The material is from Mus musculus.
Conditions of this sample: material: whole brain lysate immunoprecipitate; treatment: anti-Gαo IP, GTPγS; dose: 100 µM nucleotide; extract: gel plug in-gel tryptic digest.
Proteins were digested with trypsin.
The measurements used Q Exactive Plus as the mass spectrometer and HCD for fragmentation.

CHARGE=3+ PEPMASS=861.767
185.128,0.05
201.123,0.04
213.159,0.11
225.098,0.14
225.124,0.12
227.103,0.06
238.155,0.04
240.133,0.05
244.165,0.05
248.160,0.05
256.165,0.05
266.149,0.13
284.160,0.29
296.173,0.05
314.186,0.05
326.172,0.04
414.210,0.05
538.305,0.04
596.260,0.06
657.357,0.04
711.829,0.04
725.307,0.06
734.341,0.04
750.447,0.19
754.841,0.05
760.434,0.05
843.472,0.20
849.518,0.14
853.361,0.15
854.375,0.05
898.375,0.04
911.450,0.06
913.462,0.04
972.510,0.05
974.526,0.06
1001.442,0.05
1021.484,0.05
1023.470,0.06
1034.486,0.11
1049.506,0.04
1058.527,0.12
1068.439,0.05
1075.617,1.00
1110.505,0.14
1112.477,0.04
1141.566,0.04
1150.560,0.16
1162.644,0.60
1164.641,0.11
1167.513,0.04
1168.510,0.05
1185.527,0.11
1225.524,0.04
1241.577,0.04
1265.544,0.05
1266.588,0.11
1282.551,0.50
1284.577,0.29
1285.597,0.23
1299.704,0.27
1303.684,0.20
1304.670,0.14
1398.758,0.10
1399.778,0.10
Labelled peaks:
- TV internal, 201.123
- VI internal, 213.159
- HS internal, 225.098
- PE internal, 227.103
- a2, 256.165
- b2-H2O, 266.149
- b2, 284.160
- PEV internal, 326.172
- y9²⁺, 538.305
- y6, 750.447
- b13²⁺, 754.841
- y15²⁺, 843.472
- y7, 849.518
- b7, 898.375
- b9-H2O, 1068.439
- y9, 1075.617
- y20-H2O²⁺, 1141.566
- y20²⁺, 1150.560
- y10, 1162.644
- b10-H2O, 1167.513
- b10-NH3, 1168.510
- b10, 1185.527
- b11-H2O, 1266.588
- b11, 1284.577
- y11, 1299.704
- y12, 1398.758
Assignment: [Acetyl]-IQTDTC[Carbamidomethyl]HSTVVHSPEVYSVIIR
Probability correct: 0.30
Close rivals: none of these - 0.70
Neutral mass: 2582.279 Da